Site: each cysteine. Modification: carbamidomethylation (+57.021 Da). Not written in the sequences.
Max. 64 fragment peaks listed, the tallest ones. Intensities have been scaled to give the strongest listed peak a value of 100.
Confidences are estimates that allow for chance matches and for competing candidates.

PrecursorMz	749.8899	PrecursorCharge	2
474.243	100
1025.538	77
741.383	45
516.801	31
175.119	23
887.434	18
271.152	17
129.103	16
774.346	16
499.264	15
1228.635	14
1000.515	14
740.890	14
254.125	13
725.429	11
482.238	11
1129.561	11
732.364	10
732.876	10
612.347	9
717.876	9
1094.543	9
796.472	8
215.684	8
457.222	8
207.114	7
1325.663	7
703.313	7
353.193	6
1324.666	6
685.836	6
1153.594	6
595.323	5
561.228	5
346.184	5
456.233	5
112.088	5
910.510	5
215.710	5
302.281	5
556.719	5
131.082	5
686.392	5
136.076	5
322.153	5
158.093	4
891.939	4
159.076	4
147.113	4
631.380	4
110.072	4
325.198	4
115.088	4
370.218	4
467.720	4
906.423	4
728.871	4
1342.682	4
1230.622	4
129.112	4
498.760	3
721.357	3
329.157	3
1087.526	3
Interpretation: GGRVEIIANDQGNR [secure]
PTMs: none; Source protein: Molecular chaperones GRP78/BiP/KAR2, HSP70 superfamily (HSP, D7FQC8); Residues: 49-62; Protein's organism: Ectocarpus siliculosus
Labelled peaks:
474.243,y4
1025.538,b10
741.383,parent-17^2
175.119,y1
887.434,y8
271.152,b3
774.346,y7
499.264,b5
1228.635,y11
1000.515,y9
740.890,parent-18^2
254.125,b3-17
725.429,b7
482.238,b5-17
1129.561,y10
612.347,b6
796.472,b8
457.222,y4-17
1325.663,b13 iso1
703.313,y6
353.193,b4-17
1324.666,b13
1153.594,b11
595.323,b6-17
346.184,y3
456.233,y4-18
112.088,immonium R-17
910.510,b9
158.093,y1-17
370.218,b4
129.112,immonium R
329.157,y3-17

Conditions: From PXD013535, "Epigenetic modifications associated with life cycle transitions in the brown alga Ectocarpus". The material is from Ectocarpus siliculosus. Sample conditions: strain: Ec32; material: histones from isolated nuclei; extract: acid-extracted histones, SDS-PAGE gel band, protease digest. Proteins were cut into peptides with trypsin. Spectra were recorded on Q Exactive HF-X using HCD fragmentation.